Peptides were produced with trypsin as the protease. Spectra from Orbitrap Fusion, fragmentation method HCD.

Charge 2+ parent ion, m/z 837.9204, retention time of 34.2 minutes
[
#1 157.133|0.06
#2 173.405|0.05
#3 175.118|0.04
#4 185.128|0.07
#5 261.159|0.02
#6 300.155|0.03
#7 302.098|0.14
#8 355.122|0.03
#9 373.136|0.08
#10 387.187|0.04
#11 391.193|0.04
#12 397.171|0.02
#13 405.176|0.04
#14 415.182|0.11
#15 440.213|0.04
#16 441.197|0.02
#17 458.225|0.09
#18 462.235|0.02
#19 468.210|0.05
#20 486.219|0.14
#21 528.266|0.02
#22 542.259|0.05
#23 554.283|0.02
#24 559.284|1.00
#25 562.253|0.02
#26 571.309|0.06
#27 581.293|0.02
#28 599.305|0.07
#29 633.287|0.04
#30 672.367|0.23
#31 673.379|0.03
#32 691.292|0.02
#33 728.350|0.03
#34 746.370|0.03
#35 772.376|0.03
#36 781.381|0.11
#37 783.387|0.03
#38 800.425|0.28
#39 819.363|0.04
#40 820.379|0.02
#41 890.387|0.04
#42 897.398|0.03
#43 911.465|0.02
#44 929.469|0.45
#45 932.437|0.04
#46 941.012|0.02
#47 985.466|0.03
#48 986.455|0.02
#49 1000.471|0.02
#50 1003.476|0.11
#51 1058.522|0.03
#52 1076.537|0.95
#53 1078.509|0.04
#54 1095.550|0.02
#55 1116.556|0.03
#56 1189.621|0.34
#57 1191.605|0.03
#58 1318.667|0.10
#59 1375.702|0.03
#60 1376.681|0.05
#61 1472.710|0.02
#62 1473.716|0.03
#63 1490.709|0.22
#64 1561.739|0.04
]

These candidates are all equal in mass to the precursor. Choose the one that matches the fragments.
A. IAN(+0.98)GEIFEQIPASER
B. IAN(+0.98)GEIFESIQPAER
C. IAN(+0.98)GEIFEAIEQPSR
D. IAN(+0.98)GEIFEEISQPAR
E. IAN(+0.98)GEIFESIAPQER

Best fit: A
Match counts for b and y ions: 21 for A, 15 for B, 15 for C, 15 for D and 15 for E.

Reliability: 0.99
Explained peaks: 175.118 [y1]; 391.193 [y3]; 462.235 [y4]; 559.284 [y5]; 672.367 [y6]; 800.425 [y7]; 929.469 [y8]; 1076.537 [y9]; 1189.621 [y10]; 1318.667 [y11]; 1375.702 [y12]; 1490.709 [y13]; 1561.739 [y14]; 781.381 [y14^2]; 185.128 [b2]; 300.155 [b3]; 486.219 [b5]; 599.305 [b6]; 746.370 [b7]; 1003.476 [b9]; 1116.556 [b10]; 542.259 [y5-NH3]; 911.465 [y8-H2O]; 1058.522 [y9-H2O]; 1472.710 [y13-H2O]; 772.376 [y14-H2O^2]; 468.210 [b5-H2O]; 581.293 [b6-H2O]; 985.466 [b9-H2O]; 986.455 [b9-NH3]; 157.133 [a2]; 458.225 [a5]; 571.309 [a6]; 261.159 [internal IF]; 302.098 [internal N(+0.98)GE]; 373.136 [internal AN(+0.98)GE]; 405.176 [internal FEQ]; 415.182 [internal N(+0.98)GEI]; 1473.716 [y13-H2O isotope]